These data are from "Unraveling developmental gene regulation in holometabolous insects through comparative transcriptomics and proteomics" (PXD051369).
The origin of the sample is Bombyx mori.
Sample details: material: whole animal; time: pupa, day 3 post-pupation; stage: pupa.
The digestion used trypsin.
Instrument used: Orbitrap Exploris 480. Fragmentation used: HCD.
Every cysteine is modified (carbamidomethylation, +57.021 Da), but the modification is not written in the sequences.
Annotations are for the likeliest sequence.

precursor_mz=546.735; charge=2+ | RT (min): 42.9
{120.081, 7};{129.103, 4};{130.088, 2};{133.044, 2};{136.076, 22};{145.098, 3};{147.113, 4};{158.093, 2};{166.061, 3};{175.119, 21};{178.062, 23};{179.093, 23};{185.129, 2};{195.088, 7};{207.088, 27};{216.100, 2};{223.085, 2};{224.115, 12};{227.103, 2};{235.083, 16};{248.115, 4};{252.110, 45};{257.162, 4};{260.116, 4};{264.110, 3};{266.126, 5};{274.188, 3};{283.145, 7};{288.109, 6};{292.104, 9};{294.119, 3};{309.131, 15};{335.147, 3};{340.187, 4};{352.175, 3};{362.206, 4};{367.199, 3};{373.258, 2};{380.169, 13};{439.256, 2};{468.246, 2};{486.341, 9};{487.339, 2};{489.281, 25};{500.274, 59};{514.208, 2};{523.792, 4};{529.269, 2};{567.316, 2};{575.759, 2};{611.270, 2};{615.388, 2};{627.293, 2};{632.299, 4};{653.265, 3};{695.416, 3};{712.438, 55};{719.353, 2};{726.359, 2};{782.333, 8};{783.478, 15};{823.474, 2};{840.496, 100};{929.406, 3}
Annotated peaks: immonium Y at 136.076, y7 at 782.333, a2 at 283.145, immonium F at 120.081, y1 at 147.113, y1-H2O at 129.103, y8 at 929.406, y3 at 367.199, y1-NH3 at 130.088, y5 at 611.270
Ranking:
1. YFGNEDGYK - 0.90
Molecular formula: C50H65N11O17 | Bonds covered: 5 of 8 | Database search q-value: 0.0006 | Measured neutral mass: 1091.455 Da | Residues whose order the peaks leave open: G3-N4, E5-D6, G7-Y8